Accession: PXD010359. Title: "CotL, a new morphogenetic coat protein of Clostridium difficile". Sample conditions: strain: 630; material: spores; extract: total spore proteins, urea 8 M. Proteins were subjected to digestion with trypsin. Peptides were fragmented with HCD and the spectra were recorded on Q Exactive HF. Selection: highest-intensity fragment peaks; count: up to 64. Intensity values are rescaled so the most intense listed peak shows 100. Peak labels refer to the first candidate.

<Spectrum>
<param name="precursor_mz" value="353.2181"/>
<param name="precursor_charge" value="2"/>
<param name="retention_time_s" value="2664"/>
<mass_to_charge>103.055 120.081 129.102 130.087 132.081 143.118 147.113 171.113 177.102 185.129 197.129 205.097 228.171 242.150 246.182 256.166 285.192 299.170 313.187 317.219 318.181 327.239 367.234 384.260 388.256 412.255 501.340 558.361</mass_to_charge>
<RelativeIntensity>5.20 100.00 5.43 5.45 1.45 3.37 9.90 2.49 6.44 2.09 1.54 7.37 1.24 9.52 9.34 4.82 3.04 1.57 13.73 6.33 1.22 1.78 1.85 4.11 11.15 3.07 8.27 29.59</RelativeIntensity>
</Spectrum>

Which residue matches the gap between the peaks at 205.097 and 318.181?
A residue mass of 113.084, that of leucine or isoleucine (L/I), matches the observed gap of 113.084.

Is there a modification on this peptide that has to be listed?
Nope.

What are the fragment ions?
120.08 is immonium F, 129.10 is y1-H2O, 130.09 is y1-NH3, 143.12 is internal GL-CO, 147.11 is y1, 171.11 is internal GL, 177.10 is a2, 185.13 is internal LA, 205.10 is b2, 228.17 is y2-H2O, 242.15 is internal GLA, 246.18 is y2, 256.17 is internal LAA, 313.19 is internal GLAA, 317.22 is y3, 318.18 is b3, 388.26 is y4, 501.34 is y5, 558.36 is y6

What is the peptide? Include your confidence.
FGLAAVK, probability 0.99